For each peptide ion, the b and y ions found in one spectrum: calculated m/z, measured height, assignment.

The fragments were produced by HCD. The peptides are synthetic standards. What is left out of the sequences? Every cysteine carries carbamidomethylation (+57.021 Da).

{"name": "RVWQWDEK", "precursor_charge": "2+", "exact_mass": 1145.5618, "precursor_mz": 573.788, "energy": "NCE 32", "ions": {"147.113": [200, "y1"], "256.177": [50, "b2"], "276.155": [350, "y2"], "285.661": [30, "b4++"], "391.182": [60, "y3"], "442.256": [110, "b3"], "570.315": [300, "b4"], "577.262": [60, "y4"], "705.320": [80, "y5"], "756.394": [120, "b5"], "871.421": [999, "b6"], "1000.464": [210, "b7"]}}

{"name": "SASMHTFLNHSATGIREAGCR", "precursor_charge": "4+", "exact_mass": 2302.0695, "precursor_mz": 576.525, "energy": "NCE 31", "ions": {"159.076": [240, "b2"], "175.119": [90, "y1"], "246.108": [160, "b3"], "377.149": [20, "b4"], "438.883": [240, "y12+++"], "463.208": [50, "y4"], "476.897": [80, "y13+++"], "510.256": [110, "y9++"], "514.208": [50, "b5"], "514.592": [70, "y14+++"], "545.775": [529, "y10++"], "563.614": [50, "y15+++"], "563.759": [90, "b10++"], "571.283": [20, "b16+++"], "589.291": [999, "y11++"], "597.297": [180, "y16+++"], "607.275": [30, "b11++"], "637.976": [60, "b18+++"], "642.983": [430, "y17+++"], "657.820": [290, "y12++"], "686.663": [80, "y18+++"], "710.327": [190, "b20+++"], "714.842": [250, "y13++"], "715.674": [350, "y19+++"], "762.324": [80, "b7"], "771.384": [170, "y14++"], "844.918": [210, "y15++"], "875.408": [70, "b8"], "895.442": [230, "y16++"], "963.971": [30, "y17++"], "989.451": [130, "b9"]}}

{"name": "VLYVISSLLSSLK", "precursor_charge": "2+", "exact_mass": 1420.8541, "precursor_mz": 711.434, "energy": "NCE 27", "ions": {"147.113": [60, "y1"], "213.160": [490, "b2"], "260.197": [30, "y2"], "347.229": [140, "y3"], "376.223": [629, "b3"], "434.261": [100, "y4"], "474.292": [30, "y9++"], "475.292": [300, "b4"], "547.345": [100, "y5"], "588.376": [60, "b5"], "605.358": [70, "y11++"], "660.429": [80, "y6"], "675.408": [10, "b6"], "747.461": [210, "y7"], "762.440": [10, "b7"], "834.493": [829, "y8"], "875.524": [30, "b8"], "947.577": [999, "y9"], "988.608": [20, "b9"], "1046.646": [450, "y10"], "1075.640": [20, "b10"], "1209.709": [639, "y11"], "1322.793": [30, "y12"]}}